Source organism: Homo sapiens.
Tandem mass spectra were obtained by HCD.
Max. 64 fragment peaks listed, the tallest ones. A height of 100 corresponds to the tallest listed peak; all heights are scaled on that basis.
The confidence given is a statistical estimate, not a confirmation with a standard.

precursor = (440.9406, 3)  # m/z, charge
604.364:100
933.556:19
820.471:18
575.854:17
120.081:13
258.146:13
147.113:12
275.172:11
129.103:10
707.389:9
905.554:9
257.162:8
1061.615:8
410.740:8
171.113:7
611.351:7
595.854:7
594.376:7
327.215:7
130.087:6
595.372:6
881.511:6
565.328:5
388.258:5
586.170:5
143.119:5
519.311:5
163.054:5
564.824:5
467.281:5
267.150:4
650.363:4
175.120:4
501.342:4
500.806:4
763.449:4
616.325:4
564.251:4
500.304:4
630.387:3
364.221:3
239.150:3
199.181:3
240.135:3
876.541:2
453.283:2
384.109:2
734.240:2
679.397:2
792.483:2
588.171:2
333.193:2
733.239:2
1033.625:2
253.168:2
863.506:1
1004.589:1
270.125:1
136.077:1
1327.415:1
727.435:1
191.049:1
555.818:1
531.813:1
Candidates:
1. LGLRPGPELIQK	very high
PTMs: none
Calculated monoisotopic mass: 1319.7925 Da
Precursor error: +5.6 ppm
Explained intensity: 67%
Bonds covered: 10 of 11
Species: Homo sapiens
Peak labels:
ion	m/z
y11++	604.364
b9	933.556
b8	820.471
y10++	575.854
y2-NH3	258.146
y1	147.113
y2	275.172
y1-H2O	129.103
y2-H2O	257.162
b8++	410.740
b2	171.113
y11-NH3++	595.854
b6	594.376
int. GLR	327.215
y1-NH3	130.087
y8	881.511
y3	388.258
a2	143.119
y9++	519.311
b9++	467.281
y4	501.342
y5	630.387
y6++	364.221
y8-H2O	863.506
y6	727.435